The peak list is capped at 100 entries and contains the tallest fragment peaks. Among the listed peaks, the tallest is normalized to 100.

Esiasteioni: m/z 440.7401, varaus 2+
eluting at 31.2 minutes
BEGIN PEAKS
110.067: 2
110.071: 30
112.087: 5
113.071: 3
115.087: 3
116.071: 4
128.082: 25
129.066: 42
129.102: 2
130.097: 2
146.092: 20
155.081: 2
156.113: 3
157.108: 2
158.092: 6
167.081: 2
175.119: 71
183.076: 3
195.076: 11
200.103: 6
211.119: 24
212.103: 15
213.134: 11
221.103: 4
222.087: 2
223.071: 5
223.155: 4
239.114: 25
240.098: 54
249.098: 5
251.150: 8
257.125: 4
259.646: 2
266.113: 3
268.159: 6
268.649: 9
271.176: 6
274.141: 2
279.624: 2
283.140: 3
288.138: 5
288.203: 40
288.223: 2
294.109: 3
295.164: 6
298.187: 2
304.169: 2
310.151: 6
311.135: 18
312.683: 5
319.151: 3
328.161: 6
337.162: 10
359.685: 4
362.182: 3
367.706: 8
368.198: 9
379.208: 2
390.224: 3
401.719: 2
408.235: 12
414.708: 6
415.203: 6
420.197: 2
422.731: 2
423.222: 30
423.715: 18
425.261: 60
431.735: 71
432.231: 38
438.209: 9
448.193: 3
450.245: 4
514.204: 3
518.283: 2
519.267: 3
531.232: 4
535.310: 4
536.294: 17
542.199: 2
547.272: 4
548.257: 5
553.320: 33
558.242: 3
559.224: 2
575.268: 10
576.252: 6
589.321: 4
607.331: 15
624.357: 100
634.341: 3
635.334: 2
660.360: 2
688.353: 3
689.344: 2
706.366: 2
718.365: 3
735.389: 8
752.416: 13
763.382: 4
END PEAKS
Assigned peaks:
| m/z | ion |
|---|---|
| 110.071 | imm(H) |
| 112.087 | imm(R-NH3) |
| 157.108 | y(1)-H2O+ |
| 158.092 | y(1)-NH3+ |
| 175.119 | y(1)+ |
| 200.103 | int. QA |
| 223.155 | int. HL-CO |
| 239.114 | b(2)-H2O+ |
| 240.098 | b(2)-NH3+ |
| 251.150 | int. HL |
| 257.125 | b(2)+ |
| 268.649 | y(4)-NH3++ |
| 271.176 | y(2)-NH3+ |
| 288.138 | b(5)-H2O++ |
| 288.203 | y(2)+ |
| 304.169 | y(5)-NH3++ |
| 310.151 | b(3)-H2O+ |
| 311.135 | b(3)-NH3+ |
| 312.683 | y(5)++ |
| 328.161 | b(3)+ |
| 337.162 | int. AQH |
| 368.198 | y(6)-NH3++ |
| 379.208 | int. QHL |
| 408.235 | y(3)-NH3+ |
| 425.261 | y(3)+ |
| 431.735 | p-H2O++ |
| 432.231 | p-NH3++ |
| 438.209 | b(4)-H2O+ |
| 450.245 | int. AQHL |
| 535.310 | y(4)-H2O+ |
| 536.294 | y(4)-NH3+ |
| 553.320 | y(4)+ |
| 575.268 | b(5)-H2O+ |
| 576.252 | b(5)-NH3+ |
| 607.331 | y(5)-NH3+ |
| 624.357 | y(5)+ |
| 688.353 | b(6)-H2O+ |
| 706.366 | b(6)+ |
| 735.389 | y(6)-NH3+ |
| 752.416 | y(6)+ |
Best hit: QQAQHLR
Probability: 0.99
Also possible: nothing close
Precursor mass error: -2.1 ppm
Share of listed intensity explained: 67%
Backbone bonds with an ion: 6 of 6
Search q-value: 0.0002
Neutral mass: 879.466 Da
Residues the ladder does not order: none

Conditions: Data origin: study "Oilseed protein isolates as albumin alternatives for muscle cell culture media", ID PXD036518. The sample: organism: Brassica napus; material: rapeseed protein isolate; extract: alkaline extraction, acid precipitation, soluble at pH 7.2, ultrafiltration 3 kDa. Protein digestion was performed with trypsin. The mass spectrometer used was Orbitrap Exploris 480, with HCD as the fragmentation method.